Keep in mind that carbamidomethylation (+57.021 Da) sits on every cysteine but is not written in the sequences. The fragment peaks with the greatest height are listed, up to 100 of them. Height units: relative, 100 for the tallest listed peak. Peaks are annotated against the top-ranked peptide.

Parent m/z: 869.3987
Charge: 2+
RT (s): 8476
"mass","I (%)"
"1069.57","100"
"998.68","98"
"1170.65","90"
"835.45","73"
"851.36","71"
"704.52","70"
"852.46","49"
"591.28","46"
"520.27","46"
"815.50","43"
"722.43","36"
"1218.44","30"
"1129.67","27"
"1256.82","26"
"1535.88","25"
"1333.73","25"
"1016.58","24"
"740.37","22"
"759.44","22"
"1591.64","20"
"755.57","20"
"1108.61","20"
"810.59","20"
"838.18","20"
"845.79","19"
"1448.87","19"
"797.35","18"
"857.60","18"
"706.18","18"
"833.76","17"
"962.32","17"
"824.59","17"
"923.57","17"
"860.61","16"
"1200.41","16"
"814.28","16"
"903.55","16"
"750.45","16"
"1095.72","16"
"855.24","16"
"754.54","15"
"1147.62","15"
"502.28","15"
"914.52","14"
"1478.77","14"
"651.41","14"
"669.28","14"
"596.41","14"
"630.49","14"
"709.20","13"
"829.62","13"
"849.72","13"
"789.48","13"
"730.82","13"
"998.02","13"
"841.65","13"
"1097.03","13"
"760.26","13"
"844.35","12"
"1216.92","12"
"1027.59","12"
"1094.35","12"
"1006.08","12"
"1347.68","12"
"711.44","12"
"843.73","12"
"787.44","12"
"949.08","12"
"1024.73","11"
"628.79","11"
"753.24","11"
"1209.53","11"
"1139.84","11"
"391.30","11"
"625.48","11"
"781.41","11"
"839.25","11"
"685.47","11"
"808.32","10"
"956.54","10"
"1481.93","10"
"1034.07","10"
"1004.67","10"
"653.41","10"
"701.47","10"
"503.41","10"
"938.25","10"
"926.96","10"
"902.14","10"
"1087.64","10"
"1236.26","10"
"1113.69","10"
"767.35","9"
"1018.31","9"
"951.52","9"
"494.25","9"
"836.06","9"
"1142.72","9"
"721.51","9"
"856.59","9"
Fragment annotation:
* 391.30 = y(3) +MLK
* 520.27 = y(4) +E
* 591.28 = y(5) +A
* 704.52 = y(6) +L
* 835.45 = y(7) +M
* 998.68 = y(8) +Y
* 1069.57 = y(9) +A
* 1170.65 = y(10) +T
* 1333.73 = y(11) +Y
* 1448.87 = y(12) +D
* 1535.88 = y(13) +S
* 669.28 = b(6)
* 740.37 = b(7) +A
* 903.55 = b(8) +Y
* 1147.62 = b(10) +ML
* 1218.44 = b(11) +A
* 1347.68 = b(12) +E
* 1478.77 = b(13) +M
* 1591.64 = b(14) +L
* 502.28 = y(4)-H2O
* 651.41 = b(6)-H2O
* 722.43 = b(7)-H2O
* 860.61 = prec-H2O^2
Assignment: AMSDYTAYMLAEMLK
Confidence: 99%
Modifications: none | Molecular formula: C76H120N16O24S3 | Mass error: +0.3 ppm | Share of listed intensity explained: 42% | Protein: Penicillin binding protein 2 (pbpB, A0A0H3KCS5) | Species: Staphylococcus aureus | Observed mass: 1736.783 Da | Order taken from the database: A1-M2

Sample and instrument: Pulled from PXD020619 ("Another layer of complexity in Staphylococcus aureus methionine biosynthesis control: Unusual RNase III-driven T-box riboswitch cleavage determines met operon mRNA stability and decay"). Sampled organism(s): Staphylococcus aureus subsp. aureus str. Newman. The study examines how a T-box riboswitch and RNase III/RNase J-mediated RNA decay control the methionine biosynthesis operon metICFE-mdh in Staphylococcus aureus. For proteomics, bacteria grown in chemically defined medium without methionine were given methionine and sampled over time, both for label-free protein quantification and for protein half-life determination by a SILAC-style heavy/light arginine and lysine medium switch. The enzyme used for digestion was trypsin. Fragmentation was done with CID. MS2 resolution: low (0.5 m/z tolerance).